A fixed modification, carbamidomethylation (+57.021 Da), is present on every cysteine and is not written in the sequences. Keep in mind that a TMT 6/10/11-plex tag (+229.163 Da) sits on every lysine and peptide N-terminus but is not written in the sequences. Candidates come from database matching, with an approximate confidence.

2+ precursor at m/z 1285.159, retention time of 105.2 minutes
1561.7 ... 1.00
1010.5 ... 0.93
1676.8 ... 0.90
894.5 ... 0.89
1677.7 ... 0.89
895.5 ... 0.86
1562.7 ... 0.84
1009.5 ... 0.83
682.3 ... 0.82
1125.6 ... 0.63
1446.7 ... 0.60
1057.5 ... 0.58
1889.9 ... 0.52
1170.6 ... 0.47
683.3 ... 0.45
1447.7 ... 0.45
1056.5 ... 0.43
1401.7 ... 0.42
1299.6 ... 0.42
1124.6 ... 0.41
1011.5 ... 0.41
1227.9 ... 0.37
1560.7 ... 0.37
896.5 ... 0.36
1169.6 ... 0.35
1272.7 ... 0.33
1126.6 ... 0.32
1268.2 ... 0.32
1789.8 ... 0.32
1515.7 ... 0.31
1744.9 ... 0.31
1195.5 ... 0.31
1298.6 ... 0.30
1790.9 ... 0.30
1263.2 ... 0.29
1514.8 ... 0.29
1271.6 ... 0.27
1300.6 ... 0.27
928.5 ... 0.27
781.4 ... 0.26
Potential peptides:
1. SSYDVFQLEFN(deam)DGAYNIK, fairly high
2. SSYDVFQLEFNDGAYN(deam)IK, very low
Too few site-determining ions to place the modification firmly.
Mods: deamidation on N11 | Explained intensity: 29% | Residues the ladder does not order: S1-D4, G13-K18
Annotation for the first candidate:
894.5  y6
1009.5  y7 +D
1124.6  y8 +N(deam)
1271.6  y9 +F
682.3  b4
781.4  b5 +V
928.5  b6 +F
1056.5  b7 +Q
1169.6  b8 +L
1298.6  b9 +E
1560.7  b11 +FN(deam)
683.3  b4 13C

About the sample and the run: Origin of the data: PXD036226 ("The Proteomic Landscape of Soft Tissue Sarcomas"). Sample organism: Homo sapiens. Experimental condition: material: formalin-fixed paraffin-embedded tumour tissue; clinical group: soft tissue sarcoma; mixed: 10 sarcoma patient samples plus pooled reference; fraction: high-pH fraction 04. Proteins were proteolysed with trypsin. Acquisition details: instrument Orbitrap Fusion Lumos, fragmentation CID. Fragment tolerance: 0.5 m/z.